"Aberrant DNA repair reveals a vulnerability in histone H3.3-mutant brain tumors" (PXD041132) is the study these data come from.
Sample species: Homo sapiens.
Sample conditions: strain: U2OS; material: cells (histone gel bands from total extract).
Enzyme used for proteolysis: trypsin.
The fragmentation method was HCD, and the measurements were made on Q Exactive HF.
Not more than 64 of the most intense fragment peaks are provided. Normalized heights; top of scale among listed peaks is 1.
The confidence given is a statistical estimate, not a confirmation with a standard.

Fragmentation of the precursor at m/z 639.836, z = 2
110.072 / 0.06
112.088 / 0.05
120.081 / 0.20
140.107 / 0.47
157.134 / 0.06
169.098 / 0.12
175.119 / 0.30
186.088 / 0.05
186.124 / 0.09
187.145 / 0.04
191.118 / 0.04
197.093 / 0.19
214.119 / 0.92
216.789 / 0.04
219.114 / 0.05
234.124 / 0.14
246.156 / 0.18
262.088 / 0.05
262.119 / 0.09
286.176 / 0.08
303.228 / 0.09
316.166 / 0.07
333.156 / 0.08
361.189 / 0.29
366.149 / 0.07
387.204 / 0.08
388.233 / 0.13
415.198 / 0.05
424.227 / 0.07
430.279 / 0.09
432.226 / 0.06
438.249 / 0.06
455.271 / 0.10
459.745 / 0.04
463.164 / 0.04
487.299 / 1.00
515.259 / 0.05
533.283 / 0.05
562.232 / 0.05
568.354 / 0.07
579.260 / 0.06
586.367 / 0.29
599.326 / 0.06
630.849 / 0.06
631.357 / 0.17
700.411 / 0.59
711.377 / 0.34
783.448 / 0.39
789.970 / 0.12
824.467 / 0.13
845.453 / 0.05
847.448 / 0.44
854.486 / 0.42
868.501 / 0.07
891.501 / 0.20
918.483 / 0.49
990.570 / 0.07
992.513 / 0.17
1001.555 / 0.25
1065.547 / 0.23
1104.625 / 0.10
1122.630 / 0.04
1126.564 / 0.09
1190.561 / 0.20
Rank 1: VNFAM[Oxidation]NVGK[Propionyl]AR - 90%
Mods: oxidation on M5 and propionylation on K9 | Intensity explained: 68% | Cleavages seen: 9 of 10 | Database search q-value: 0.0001 | Protein match: Pyruvate kinase PKM (PKM, P14618) | Residues: 490-500 | Protein's organism: Homo sapiens | Residues whose order the peaks leave open: V1-N2
Peak assignments:
175.119  y1
246.156  y2
430.279  y3
487.299  y4
586.367  y5
700.411  y6
847.448  y7
424.227  y7²⁺
918.483  y8
459.745  y8²⁺
1065.547  y9
533.283  y9²⁺
214.119  b2
361.189  b3
432.226  b4
579.260  b5
783.448  y7-CH4SO
854.486  y8-CH4SO
1001.555  y9-CH4SO
197.093  b2-NH3
415.198  b4-NH3
515.259  b5-CH4SO
562.232  b5-NH3
186.124  a2
191.118  internal FA-CO
219.114  internal FA
234.124  internal NF-CO
262.088  internal M[Oxidation]N
262.119  internal NF
333.156  internal NFA
366.149  internal FAM[Oxidation]
112.088  Imm-R-NH3
120.081  Imm-F